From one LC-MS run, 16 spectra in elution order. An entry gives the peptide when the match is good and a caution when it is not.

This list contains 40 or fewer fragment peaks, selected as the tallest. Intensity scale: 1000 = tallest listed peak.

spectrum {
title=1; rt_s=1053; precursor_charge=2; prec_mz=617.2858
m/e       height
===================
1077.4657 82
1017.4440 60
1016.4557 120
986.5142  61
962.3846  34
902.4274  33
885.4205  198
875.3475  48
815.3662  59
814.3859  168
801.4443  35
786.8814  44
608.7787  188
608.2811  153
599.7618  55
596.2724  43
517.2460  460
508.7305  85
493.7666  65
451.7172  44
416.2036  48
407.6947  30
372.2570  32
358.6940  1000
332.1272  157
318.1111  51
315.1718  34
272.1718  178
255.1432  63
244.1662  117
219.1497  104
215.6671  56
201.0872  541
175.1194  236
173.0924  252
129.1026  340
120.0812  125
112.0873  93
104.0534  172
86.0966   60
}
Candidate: AEMADSNRSPR
Estimated confidence: 0.99
Elemental formula: C47H80N18O19S
Organism: Mus musculus
Precursor neutral mass: 1232.557 Da
Stretches of unproven order: A1-E2, N7-S9
Assignments: {"175.1194": "y1", "272.1718": "y2", "315.1718": "y5²⁺", "358.6940": "y6²⁺", "416.2036": "y7²⁺", "902.4274": "y8", "451.7172": "y8²⁺", "517.2460": "y9²⁺", "201.0872": "b2", "332.1272": "b3", "962.3846": "b9", "255.1432": "y2-NH3", "814.3859": "y7-NH3", "407.6947": "y7-NH3²⁺", "885.4205": "y8-NH3", "1016.4557": "y9-NH3", "508.7305": "y9-NH3²⁺", "173.0924": "a2", "608.2811": "precursor-H2O²⁺", "608.7787": "precursor-NH3²⁺", "318.1111": "MAD internal", "104.0534": "Imm-M", "112.0873": "Imm-R-NH3"}

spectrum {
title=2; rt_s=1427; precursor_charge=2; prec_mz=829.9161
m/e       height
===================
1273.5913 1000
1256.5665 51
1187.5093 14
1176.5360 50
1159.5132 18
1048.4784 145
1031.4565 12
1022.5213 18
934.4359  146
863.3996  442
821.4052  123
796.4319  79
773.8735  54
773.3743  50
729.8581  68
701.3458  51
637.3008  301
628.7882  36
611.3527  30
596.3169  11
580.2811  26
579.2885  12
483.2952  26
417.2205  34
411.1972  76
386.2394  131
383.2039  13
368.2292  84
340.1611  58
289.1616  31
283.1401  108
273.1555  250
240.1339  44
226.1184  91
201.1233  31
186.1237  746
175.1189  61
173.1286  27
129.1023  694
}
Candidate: LSGKPQNAPEGYQNR
Estimated confidence: 0.99
Elemental formula: C70H111N23O24
Organism: Mus musculus
Precursor neutral mass: 1657.818 Da
Stretches of unproven order: P9-E10
Assignments: {"175.1189": "y1", "289.1616": "y2", "417.2205": "y3", "580.2811": "y4", "637.3008": "y5", "863.3996": "y7", "934.4359": "y8", "1048.4784": "y9", "1176.5360": "y10", "1273.5913": "y11", "701.3458": "y12²⁺", "729.8581": "y13²⁺", "773.3743": "y14²⁺", "201.1233": "b2", "386.2394": "b4", "483.2952": "b5", "611.3527": "b6", "796.4319": "b8", "1022.5213": "b10", "1031.4565": "y9-NH3", "1159.5132": "y10-NH3", "1256.5665": "y11-NH3", "628.7882": "y11-NH3²⁺", "240.1339": "b3-H2O", "368.2292": "b4-H2O", "173.1286": "a2", "821.4052": "precursor-NH3²⁺", "186.1237": "GK internal", "226.1184": "PQ internal", "273.1555": "SGK internal", "283.1401": "NAP internal", "340.1611": "PQN internal", "411.1972": "PQNA internal", "773.8735": "y14²⁺ 13C"}

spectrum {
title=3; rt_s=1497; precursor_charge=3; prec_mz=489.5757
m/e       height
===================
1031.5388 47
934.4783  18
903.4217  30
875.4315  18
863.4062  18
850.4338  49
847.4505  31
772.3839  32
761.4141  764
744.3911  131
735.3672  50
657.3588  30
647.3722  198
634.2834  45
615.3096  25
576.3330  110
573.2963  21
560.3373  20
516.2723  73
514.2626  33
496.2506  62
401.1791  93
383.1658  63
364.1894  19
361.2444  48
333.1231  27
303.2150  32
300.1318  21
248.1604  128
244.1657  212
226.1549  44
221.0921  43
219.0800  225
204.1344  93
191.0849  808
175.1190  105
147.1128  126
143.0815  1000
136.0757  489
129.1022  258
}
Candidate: YGTNPSTGEKLDGK
Estimated confidence: 0.99
Elemental formula: C62H99N17O24
Organism: Mus musculus
Precursor neutral mass: 1465.705 Da
Stretches of unproven order: Y1-G2, T7-E9, K10-D12
Assignments: {"147.1128": "y1", "204.1344": "y2", "560.3373": "y5", "847.4505": "y8", "934.4783": "y9", "1031.5388": "y10", "516.2723": "y10²⁺", "573.2963": "y11²⁺", "221.0921": "b2", "129.1022": "y1-H2O", "615.3096": "y12-NH3²⁺", "136.0757": "Imm-Y"}

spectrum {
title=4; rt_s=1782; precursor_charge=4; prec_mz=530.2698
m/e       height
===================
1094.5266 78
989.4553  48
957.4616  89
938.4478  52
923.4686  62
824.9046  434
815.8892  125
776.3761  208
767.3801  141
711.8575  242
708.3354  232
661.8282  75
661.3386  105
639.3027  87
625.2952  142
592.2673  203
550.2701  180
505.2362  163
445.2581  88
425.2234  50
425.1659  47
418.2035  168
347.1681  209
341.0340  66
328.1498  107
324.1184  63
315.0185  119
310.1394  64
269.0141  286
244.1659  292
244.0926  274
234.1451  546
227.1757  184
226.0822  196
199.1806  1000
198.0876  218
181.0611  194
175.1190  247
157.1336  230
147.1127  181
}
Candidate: LIQDPETVQHLDRHSDSK
Estimated confidence: 0.99
Elemental formula: C89H144N28O32
Organism: Mus musculus
Precursor neutral mass: 2117.050 Da
Stretches of unproven order: Q3-D4, V8-Q9, L11-D16
Assignments: {"147.1127": "y1", "234.1451": "y2", "957.4616": "y8", "1094.5266": "y9", "661.3386": "y11²⁺", "711.8575": "y12²⁺", "776.3761": "y13²⁺", "824.9046": "y14²⁺", "550.2701": "y14³⁺", "227.1757": "b2", "767.3801": "y13-H2O²⁺", "815.8892": "y14-H2O²⁺", "199.1806": "a2", "244.0926": "QD internal", "310.1394": "PET-H2O internal", "328.1498": "PET internal"}

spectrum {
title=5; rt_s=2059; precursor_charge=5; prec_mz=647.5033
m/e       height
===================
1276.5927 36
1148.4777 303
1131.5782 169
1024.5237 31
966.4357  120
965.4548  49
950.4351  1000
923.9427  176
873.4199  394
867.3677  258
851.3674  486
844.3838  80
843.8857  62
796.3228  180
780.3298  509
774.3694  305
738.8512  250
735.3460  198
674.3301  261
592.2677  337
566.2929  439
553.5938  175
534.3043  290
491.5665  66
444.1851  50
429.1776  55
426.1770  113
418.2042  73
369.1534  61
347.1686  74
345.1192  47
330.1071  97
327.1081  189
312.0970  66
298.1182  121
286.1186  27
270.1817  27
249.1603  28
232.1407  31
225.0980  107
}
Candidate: HSAGEEGQRKESGFWAESEPDEQKPYVR
Estimated confidence: 0.90
Elemental formula: C139H205N41O49
Organism: Mus musculus
Precursor neutral mass: 3232.480 Da
Stretches of unproven order: H1-S2, A3-Q8, R9-W15, S18-E19, P20-K24, P25-R28
Assignments: {"534.3043": "y4", "1131.5782": "y9", "566.2929": "y9²⁺", "674.3301": "y11²⁺", "738.8512": "y12²⁺", "774.3694": "y13²⁺", "225.0980": "b2", "796.3228": "b8", "843.8857": "b15²⁺", "844.3838": "b15²⁺ 13C"}

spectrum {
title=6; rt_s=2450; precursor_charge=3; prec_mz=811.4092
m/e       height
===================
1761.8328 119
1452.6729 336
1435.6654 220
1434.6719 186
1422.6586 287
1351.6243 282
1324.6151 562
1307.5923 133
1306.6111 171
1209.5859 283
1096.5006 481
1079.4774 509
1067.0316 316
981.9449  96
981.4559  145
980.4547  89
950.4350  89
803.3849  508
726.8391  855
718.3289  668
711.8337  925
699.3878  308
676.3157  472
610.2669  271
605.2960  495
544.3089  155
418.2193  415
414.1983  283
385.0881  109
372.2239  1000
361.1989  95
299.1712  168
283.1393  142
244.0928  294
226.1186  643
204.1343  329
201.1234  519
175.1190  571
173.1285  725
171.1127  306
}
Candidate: GNKPGGPQLDHYGNAVQPMVPQK
Estimated confidence: 0.90
Elemental formula: C106H166N32O32S
Organism: Mus musculus
Precursor neutral mass: 2431.206 Da
Stretches of unproven order: G1-K3, P4-N14, A15-V16, P18-M19, P21-K23
Assignments: {"372.2239": "y3", "699.3878": "y6", "1067.0316": "y20²⁺", "1435.6654": "b14", "718.3289": "b14²⁺", "803.3849": "b16²⁺", "981.4559": "b19²⁺", "283.1393": "b3-NH3", "299.1712": "AVQ internal"}

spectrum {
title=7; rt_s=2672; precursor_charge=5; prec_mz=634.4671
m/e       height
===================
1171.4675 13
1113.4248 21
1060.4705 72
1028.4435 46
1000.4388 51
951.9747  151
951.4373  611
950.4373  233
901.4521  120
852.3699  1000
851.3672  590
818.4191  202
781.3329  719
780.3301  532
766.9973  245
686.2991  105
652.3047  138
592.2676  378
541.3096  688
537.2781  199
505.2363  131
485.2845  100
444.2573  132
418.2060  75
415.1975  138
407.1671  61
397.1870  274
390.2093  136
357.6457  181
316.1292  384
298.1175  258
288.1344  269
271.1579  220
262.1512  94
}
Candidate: DGPHGDYQGGEGPGHDFRGGDFSSSDFQSR
Estimated confidence: 0.90
Elemental formula: C133H182N42O50
Organism: Mus musculus
Precursor neutral mass: 3167.299 Da
Stretches of unproven order: D1-H4, G5-Q8, G9-E11, G12-D21, F22-S25, S29-R30
Assignments: {"262.1512": "y2", "390.2093": "y3", "537.2781": "y4", "652.3047": "y5", "1060.4705": "y9", "1028.4435": "y19²⁺", "766.9973": "y22³⁺", "407.1671": "b4", "1113.4248": "b11"}

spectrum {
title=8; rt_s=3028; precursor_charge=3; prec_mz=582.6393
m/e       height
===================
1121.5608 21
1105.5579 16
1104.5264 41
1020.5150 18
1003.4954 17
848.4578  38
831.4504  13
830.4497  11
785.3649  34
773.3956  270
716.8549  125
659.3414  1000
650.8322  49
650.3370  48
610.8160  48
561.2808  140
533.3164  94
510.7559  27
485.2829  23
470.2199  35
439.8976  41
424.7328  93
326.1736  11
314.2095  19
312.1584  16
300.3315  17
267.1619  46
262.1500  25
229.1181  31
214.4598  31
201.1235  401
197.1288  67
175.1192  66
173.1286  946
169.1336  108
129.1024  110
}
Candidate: TVLDPVTGDLSDTRTR
Estimated confidence: 0.99
Elemental formula: C72H124N22O28
Organism: Mus musculus
Precursor neutral mass: 1744.896 Da
Stretches of unproven order: T1-V2, G8-D9, L10-D12, T13-T15
Assignments: {"175.1192": "y1", "533.3164": "y4", "267.1619": "y4²⁺", "848.4578": "y7", "424.7328": "y7²⁺", "1020.5150": "y9", "510.7559": "y9²⁺", "1121.5608": "y10", "561.2808": "y10²⁺", "610.8160": "y11²⁺", "659.3414": "y12²⁺", "716.8549": "y13²⁺", "773.3956": "y14²⁺", "201.1235": "b2", "314.2095": "b3", "830.4497": "y7-H2O", "1104.5264": "y10-NH3", "650.3370": "y12-H2O²⁺", "650.8322": "y12-NH3²⁺", "173.1286": "a2", "169.1336": "PV-CO internal", "197.1288": "PV internal", "229.1181": "LD internal", "312.1584": "DPV internal", "326.1736": "LDP internal"}

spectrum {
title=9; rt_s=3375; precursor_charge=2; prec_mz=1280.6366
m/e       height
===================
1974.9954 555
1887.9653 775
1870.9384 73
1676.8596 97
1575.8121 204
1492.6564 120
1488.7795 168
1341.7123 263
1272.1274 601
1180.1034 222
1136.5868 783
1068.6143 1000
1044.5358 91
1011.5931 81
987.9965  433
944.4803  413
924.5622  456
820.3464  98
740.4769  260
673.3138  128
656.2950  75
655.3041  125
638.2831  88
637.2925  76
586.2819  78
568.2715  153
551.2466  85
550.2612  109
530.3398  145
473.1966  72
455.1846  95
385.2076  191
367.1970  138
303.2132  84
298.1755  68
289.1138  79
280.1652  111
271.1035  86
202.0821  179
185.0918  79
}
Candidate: NSSPSISPNTSFASDGSPSPLGGIKR
Estimated confidence: 0.99
Elemental formula: C108H174N32O40
Organism: Mus musculus
Precursor neutral mass: 2559.259 Da
Stretches of unproven order: N1-S2, P4-S5, P8-N9, A13-D15, P18-S19, P20-L21, G22-I24, K25-R26
Assignments: {"303.2132": "y2", "530.3398": "y5", "740.4769": "y7", "924.5622": "y9", "1011.5931": "y10", "1068.6143": "y11", "1341.7123": "y14", "1488.7795": "y15", "1575.8121": "y16", "1676.8596": "y17", "1887.9653": "y19", "944.4803": "y19²⁺", "1974.9954": "y20", "987.9965": "y20²⁺", "1044.5358": "y21²⁺", "1136.5868": "y23²⁺", "1180.1034": "y24²⁺", "202.0821": "b2", "289.1138": "b3", "473.1966": "b5", "586.2819": "b6", "673.3138": "b7", "1492.6564": "b15", "1870.9384": "y19-NH3", "271.1035": "b3-H2O", "455.1846": "b5-H2O", "568.2715": "b6-H2O", "655.3041": "b7-H2O", "1272.1274": "precursor-NH3²⁺", "185.0918": "SP internal", "280.1652": "PSI-H2O internal", "298.1755": "PSI internal", "385.2076": "SPSI internal"}

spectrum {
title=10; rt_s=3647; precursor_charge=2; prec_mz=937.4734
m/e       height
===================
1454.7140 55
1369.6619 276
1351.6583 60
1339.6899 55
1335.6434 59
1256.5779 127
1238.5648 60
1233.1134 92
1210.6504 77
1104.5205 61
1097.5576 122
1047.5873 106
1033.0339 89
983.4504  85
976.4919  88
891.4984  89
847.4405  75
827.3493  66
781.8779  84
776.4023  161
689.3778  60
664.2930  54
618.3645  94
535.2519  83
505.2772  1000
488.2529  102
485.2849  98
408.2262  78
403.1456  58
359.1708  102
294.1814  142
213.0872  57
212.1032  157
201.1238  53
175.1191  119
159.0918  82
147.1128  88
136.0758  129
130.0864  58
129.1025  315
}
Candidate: KYQDEYGVSSVIPNFK
Estimated confidence: 0.99
Elemental formula: C86H128N20O27
Organism: Mus musculus
Precursor neutral mass: 1872.932 Da
Stretches of unproven order: K1-Q3, G7-V8, S9-V11
Assignments: {"147.1128": "y1", "294.1814": "y2", "408.2262": "y3", "505.2772": "y4", "618.3645": "y5", "891.4984": "y8", "1047.5873": "y10", "1210.6504": "y11", "1339.6899": "y12", "1454.7140": "y13", "535.2519": "b4", "664.2930": "b5", "827.3493": "b6", "983.4504": "b8", "1256.5779": "b11", "1369.6619": "b12", "129.1025": "y1-H2O", "130.0864": "y1-NH3", "488.2529": "y4-NH3", "1238.5648": "b11-H2O", "1351.6583": "b12-H2O", "781.8779": "b14-H2O²⁺", "212.1032": "PN internal", "359.1708": "PNF internal", "136.0758": "Imm-Y"}

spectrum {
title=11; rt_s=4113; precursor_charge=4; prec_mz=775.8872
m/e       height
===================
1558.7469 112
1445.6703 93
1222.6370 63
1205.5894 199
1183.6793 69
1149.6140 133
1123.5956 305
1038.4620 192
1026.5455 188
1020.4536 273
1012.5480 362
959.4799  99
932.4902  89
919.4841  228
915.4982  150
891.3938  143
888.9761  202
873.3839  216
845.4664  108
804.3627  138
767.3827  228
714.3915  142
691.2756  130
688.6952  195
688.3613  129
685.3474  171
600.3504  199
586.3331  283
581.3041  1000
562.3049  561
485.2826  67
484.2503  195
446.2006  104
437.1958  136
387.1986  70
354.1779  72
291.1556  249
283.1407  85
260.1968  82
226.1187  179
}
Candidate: AEHSHELSFPQGAIFSNVHPSVEPGWLK
Estimated confidence: 0.90
Elemental formula: C142H206N38O41
Organism: Mus musculus
Precursor neutral mass: 3099.520 Da
Stretches of unproven order: A1-E6, P10-Q11, G12-V18, S21-E23, P24-W26, L27-K28
Assignments: {"260.1968": "y2", "600.3504": "y5", "915.4982": "y8", "1012.5480": "y9", "1149.6140": "y10", "919.4841": "y17²⁺", "688.3613": "y19³⁺", "691.2756": "b6", "804.3627": "b7", "891.3938": "b8", "446.2006": "b8²⁺", "1038.4620": "b9", "873.3839": "b8-H2O", "437.1958": "b8-H2O²⁺", "1020.4536": "b9-H2O", "283.1407": "PQG internal", "354.1779": "PQGA internal", "688.6952": "y19³⁺ 13C"}

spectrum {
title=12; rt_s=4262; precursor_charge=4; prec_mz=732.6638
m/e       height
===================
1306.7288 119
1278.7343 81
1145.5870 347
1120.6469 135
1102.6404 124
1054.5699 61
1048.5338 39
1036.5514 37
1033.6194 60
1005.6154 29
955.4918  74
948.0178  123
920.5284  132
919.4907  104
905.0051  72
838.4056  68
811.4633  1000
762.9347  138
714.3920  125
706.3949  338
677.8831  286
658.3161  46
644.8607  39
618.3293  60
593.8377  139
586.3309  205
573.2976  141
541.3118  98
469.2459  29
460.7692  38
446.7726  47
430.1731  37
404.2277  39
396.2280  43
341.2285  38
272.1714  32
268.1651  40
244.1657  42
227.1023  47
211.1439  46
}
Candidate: AIRPGTGGPLLSWPLGPAPPPRPPQLER
Estimated confidence: 0.90
Elemental formula: C135H215N39O34
Organism: Mus musculus
Precursor neutral mass: 2926.626 Da
Stretches of unproven order: A1-R3, P4-P9, P17-A18, P19-R28
Assignments: {"593.8377": "y10²⁺", "396.2280": "y10³⁺", "677.8831": "y12²⁺", "706.3949": "y13²⁺", "762.9347": "y14²⁺", "811.4633": "y15²⁺", "541.3118": "y15³⁺", "948.0178": "y17²⁺", "341.2285": "b3", "404.2277": "b9²⁺", "920.5284": "b10", "460.7692": "b10²⁺", "1033.6194": "b11", "1120.6469": "b12", "1306.7288": "b13", "1102.6404": "b12-H2O", "644.8607": "b13-H2O²⁺", "1005.6154": "a11", "1278.7343": "a13", "211.1439": "PL internal", "268.1651": "GPL internal"}

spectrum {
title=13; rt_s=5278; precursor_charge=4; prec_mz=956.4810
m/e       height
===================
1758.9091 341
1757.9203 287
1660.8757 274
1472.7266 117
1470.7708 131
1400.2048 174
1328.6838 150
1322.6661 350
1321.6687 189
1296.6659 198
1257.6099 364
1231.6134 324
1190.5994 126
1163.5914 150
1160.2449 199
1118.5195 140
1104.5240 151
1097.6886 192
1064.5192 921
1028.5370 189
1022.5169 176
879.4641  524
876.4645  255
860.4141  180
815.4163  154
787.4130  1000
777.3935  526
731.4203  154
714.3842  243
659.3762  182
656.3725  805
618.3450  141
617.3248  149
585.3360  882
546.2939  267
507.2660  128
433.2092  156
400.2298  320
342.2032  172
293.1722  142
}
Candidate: LIDFGIANQMQPDTTSIVKDSQVGTVNYMAPEAIR
Estimated confidence: 0.90
Elemental formula: C166H268N44O55S2
Organism: Mus musculus
Precursor neutral mass: 3821.895 Da
Stretches of unproven order: L1-D3, F4-G5, A7-Q11, D13-V23, G24-T25, N27-Y28, P31-R35
Assignments: {"585.3360": "y5", "293.1722": "y5²⁺", "656.3725": "y6", "787.4130": "y7", "1064.5192": "y9", "1163.5914": "y10", "1321.6687": "y12", "1296.6659": "y24²⁺", "342.2032": "b3", "546.2939": "b5", "659.3762": "b6", "1231.6134": "b11", "1328.6838": "b12", "1028.5370": "b19-NH3²⁺", "433.2092": "IDFG internal"}

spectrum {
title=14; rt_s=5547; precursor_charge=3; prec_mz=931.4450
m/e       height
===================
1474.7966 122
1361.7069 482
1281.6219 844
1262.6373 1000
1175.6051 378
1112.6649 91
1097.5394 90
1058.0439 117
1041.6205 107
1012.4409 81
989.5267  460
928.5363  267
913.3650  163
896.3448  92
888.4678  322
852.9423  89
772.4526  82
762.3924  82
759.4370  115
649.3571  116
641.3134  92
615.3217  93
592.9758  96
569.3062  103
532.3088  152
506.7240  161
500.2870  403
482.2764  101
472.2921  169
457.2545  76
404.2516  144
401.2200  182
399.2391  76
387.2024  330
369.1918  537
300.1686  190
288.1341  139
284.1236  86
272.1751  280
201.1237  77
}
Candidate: QPPGESDMAVSDALLPSFSTFASGPAGR
Estimated confidence: 0.90
Elemental formula: C121H186N32O42S
Organism: Mus musculus
Precursor neutral mass: 2791.313 Da
Stretches of unproven order: Q1-A9, S11-L15, P16-S17, F18-T20, A22-S23, G24-R28
Assignments: {"457.2545": "y5", "615.3217": "y7", "762.3924": "y8", "1097.5394": "y11", "1281.6219": "y13", "641.3134": "y13²⁺", "913.3650": "b9", "1012.4409": "b10", "896.3448": "b9-NH3"}
Another precursor seems to contribute: VTWLVSWTENIQGSIK (2+, m/z 930.99): b2 201.1237, b3 387.2024, y4 404.2516, b4 500.2870, y5 532.3088, y7 759.4370, y9 989.5267, y10 1175.6051, y11 1262.6373, y12 1361.7069, y13 1474.7966

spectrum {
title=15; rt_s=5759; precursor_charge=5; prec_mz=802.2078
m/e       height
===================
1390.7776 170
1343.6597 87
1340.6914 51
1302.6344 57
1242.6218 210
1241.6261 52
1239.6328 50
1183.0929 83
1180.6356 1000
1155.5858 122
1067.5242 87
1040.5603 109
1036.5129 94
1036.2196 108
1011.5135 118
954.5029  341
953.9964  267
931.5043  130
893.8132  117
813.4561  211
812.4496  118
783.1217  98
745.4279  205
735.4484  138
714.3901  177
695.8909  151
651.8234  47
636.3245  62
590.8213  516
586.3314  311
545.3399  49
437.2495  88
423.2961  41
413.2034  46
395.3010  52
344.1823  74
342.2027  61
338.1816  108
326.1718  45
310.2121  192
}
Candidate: DLLTDEPFSRQDIITLQDPTNLDKFNVSNFFHVK
Estimated confidence: 0.60
Next best: something else (0.40)
Precursor neutral mass: 4006.003 Da
Assignments: {"953.9964": "y16²⁺", "636.3245": "y16³⁺", "1011.5135": "y17²⁺", "342.2027": "b3", "1302.6344": "b11", "651.8234": "b11²⁺", "954.5029": "y16²⁺ 13C"}
Another precursor seems to contribute: VLPIPEFYVGSILR (2+, m/z 801.97): b3 310.2121, b4 423.2961, y5 545.3399, y10 1180.6356, y12 1390.7776

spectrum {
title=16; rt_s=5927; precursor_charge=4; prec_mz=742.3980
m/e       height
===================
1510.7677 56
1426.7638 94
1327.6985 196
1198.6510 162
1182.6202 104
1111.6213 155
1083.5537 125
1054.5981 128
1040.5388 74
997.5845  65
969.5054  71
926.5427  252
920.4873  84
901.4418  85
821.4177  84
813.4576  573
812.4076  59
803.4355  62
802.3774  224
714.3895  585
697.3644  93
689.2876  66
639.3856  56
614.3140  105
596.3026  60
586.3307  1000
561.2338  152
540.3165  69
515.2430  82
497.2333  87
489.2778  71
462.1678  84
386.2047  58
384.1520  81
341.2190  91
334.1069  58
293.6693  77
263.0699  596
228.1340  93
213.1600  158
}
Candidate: VILSTNIAETSITINDVVYVIDSCKQK
Estimated confidence: 0.60
Next best: something else (0.40)
Precursor neutral mass: 2965.563 Da
Assignments: {"821.4177": "y7", "920.4873": "y8", "1083.5537": "y9", "1182.6202": "y10", "1510.7677": "y13", "213.1600": "b2"}

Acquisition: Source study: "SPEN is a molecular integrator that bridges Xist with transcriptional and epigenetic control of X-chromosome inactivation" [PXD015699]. The biological source of the sample is Mus musculus. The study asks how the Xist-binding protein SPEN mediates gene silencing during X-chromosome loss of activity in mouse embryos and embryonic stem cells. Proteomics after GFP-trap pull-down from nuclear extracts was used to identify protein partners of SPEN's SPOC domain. Conditions of this sample: material: nuclear extract; extract: GFP-trap immunoprecipitate. The protease here was trypsin. Data were collected with HCD fragmentation on Q Exactive HF-X.